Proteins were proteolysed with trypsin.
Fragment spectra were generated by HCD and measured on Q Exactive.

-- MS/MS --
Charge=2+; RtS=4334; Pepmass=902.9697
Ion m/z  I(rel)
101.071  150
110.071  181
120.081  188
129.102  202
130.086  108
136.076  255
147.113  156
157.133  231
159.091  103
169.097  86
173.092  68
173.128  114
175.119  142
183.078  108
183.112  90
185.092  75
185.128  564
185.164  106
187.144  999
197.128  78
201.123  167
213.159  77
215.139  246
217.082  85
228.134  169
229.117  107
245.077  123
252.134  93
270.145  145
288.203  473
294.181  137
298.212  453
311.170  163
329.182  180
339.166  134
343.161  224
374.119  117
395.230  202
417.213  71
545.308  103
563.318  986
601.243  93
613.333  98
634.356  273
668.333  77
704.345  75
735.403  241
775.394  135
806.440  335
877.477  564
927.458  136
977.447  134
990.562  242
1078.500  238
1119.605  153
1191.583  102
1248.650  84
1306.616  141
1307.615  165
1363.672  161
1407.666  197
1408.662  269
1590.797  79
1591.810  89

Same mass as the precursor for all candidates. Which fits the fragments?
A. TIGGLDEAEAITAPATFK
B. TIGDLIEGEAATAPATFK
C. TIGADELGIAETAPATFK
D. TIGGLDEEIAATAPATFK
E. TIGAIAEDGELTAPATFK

D, which is TIGGLDEEIAATAPATFK.

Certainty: almost certain, 99%
Explained peaks: 120.081 is imm(F), 129.102 is y1-H2O, 130.086 is y1-NH3, 147.113 is y1, 157.133 is int. IA-CO, 169.097 is int. AP, 173.092 is int. AT, 185.128 is int. IA, 187.144 is a2, 197.128 is b2-H2O, 201.123 is int. LD-CO, 215.139 is b2, 217.082 is int. DE-CO, 228.134 is int. IGG, 229.117 is int. LD, 245.077 is int. DE, 252.134 is int. TAP-H2O, 270.145 is int. TAP, 294.181 is y2, 311.170 is b4-H2O, 329.182 is b4, 343.161 is int. GGLD, 374.119 is int. DEE, 395.230 is y3, 417.213 is int. PATF, 545.308 is y5-H2O, 563.318 is y5, 634.356 is y6, 735.403 is y7, 806.440 is y8, 877.477 is y9, 990.562 is y10, 1119.605 is y11, 1248.650 is y12, 1363.672 is y13, 1590.797 is y16, 1591.810 is y16 13C